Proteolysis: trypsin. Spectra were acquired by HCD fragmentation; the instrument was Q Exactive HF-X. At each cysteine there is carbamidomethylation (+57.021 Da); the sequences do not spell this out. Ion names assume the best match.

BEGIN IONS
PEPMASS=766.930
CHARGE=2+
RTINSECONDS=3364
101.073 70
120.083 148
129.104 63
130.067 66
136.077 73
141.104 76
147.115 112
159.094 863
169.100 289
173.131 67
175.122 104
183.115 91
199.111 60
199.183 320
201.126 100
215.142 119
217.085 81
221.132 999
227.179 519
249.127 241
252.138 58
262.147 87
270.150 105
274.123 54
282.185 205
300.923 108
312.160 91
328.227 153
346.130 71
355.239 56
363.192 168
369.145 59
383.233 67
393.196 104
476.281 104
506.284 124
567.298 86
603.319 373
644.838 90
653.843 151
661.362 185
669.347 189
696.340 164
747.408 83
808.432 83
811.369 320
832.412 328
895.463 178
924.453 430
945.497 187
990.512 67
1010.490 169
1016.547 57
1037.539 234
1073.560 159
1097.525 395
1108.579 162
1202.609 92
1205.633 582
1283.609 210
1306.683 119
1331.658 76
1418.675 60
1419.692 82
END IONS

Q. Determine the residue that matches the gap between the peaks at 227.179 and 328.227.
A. Spacing 101.048 -> threonine (T), residue mass 101.048.

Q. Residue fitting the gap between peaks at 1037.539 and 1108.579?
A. Here the gap is 71.040, a match for alanine (A) with its residue mass of 71.037.

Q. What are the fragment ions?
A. 1205.63 y11 | 227.18 b2 | 924.45 y8 | 603.32 y11^2+ | 811.37 y7 | 199.18 a2 | 1037.54 y9 | 282.19 int PAI | 696.34 y6 | 1108.58 y10 | 328.23 b3 | 653.84 y12^2+ | 1306.68 y12 | 270.15 int TPA | 175.12 y1 | 644.84 y12-H2O^2+ | 567.30 y5 | 136.08 Y immonium | 383.23 int LTPA | 252.14 int TPA-H2O

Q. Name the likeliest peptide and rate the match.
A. LLTPAIIDEATGYR, secure
Probable co-eluting peptide: TFWSDSFGQLTDK (2+, m/z 766.37): 147.12 y1 | 249.13 b2 | 363.19 y3 | 476.28 y4 | 661.36 y6 | 808.43 y7 | 895.46 y8 | 1010.49 y9 | 1097.53 y10 | 1283.61 y11